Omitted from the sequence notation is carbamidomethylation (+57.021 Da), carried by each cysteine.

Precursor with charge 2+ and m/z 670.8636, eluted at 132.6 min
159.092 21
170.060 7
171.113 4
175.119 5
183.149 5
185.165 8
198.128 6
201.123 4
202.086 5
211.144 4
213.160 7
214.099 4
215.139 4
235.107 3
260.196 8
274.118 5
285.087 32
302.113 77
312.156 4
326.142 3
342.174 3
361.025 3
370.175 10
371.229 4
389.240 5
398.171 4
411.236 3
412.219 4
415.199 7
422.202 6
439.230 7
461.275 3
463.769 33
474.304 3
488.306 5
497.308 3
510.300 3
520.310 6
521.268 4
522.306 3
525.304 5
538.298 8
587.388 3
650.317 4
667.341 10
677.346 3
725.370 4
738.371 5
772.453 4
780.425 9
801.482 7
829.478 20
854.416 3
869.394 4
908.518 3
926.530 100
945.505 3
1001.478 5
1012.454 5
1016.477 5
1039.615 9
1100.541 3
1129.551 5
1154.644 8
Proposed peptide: WDLPGGNLVELK
Confidence in the match: 99%
PTMs: none
Elemental formula: C62H97N15O18
Calculated monoisotopic mass: 1339.7136 Da
Error: -0.7 ppm
Matched intensity: 62%
Bond coverage: 8 of 11
Protein match: Uncharacterized protein aq_2135 (aq_2135, O67893)
Measured neutral mass: 1339.713 Da
Annotated peaks:
y9+: 926.53
b2+: 302.11
y9++: 463.77
immonium W: 159.09
y8+: 829.48
y10+: 1039.62
internal LV-CO: 185.17
internal PGGNLV: 538.30
y2+: 260.20
y11+: 1154.64
internal LV: 213.16
internal PGGNL: 439.23
b3+: 415.20
y10++: 520.31
a2+: 274.12
internal LP-CO: 183.15
y4+: 488.31
y3+: 389.24
y3-H2O+: 371.23
y7+: 772.45
internal LP: 211.14
y9-H2O+: 908.52
internal GGNL: 342.17
Probably co-isolated: EAYDMFGVVFEGHENLR (3+, m/z 671.64): y1+ 175.12, y6+ 725.37, y7+ 854.42, y8+ 1001.48, y9+ 1100.54

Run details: The biological material was derived from Aquifex aeolicus. The sample: strain: VF5; material: cells; medium: SME mineral medium with thiosulfate under H2/CO2; time: late exponential phase; extract: total protein extract (5% SDS), S-Trap digestion. Peptides were produced with trypsin as the protease. Mass spectrometer: Q Exactive. Fragmentation method: HCD.